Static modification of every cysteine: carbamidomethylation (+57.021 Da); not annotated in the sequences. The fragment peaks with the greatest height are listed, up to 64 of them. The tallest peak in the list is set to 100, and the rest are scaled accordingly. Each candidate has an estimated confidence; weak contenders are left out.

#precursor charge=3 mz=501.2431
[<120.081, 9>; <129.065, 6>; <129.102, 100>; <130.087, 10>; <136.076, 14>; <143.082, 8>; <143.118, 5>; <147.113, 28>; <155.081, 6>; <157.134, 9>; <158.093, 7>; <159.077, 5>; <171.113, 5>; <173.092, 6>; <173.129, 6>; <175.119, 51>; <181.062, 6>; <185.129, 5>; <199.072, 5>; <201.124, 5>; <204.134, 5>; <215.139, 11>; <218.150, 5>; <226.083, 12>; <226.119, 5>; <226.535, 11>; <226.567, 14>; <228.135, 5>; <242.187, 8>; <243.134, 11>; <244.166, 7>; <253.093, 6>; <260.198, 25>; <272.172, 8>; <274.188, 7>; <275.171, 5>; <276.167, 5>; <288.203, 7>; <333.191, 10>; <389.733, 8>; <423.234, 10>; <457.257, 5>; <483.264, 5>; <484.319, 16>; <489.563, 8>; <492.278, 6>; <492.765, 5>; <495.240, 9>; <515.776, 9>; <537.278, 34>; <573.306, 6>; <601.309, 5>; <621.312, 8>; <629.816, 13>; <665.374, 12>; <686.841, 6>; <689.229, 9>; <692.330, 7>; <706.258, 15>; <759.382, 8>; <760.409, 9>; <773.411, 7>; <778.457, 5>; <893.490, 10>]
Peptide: ENGGNHDIKNFTR
Confidence: 0.99
Modifications: none | Chemical formula: C62H96N22O22 | Calculated monoisotopic mass: 1500.7070 Da | Mass error: +0.3 ppm | Intensity explained: 34% | Neutral mass: 1500.707 Da
Matched peaks: imm F at 120.081 | y1-NH3 at 158.093 | y1 at 175.119 | b2-H2O at 226.083 | y2 at 276.167 | y5 2+ at 333.191 | y6 2+ at 389.733 | y3 at 423.234 | prec-H2O 3+ at 495.240 | y8 2+ at 515.776 | y4 at 537.278 | y10 2+ at 601.309 | y11-NH3 2+ at 621.312 | y11 2+ at 629.816 | y5 at 665.374 | y12 2+ at 686.841 | b7-H2O at 706.258 | y6 at 778.457 | y7 at 893.490

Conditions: Conditions of this sample: material: tomb wall material. The proteins were cleaved with trypsin. The instrument used was Orbitrap Exploris 480.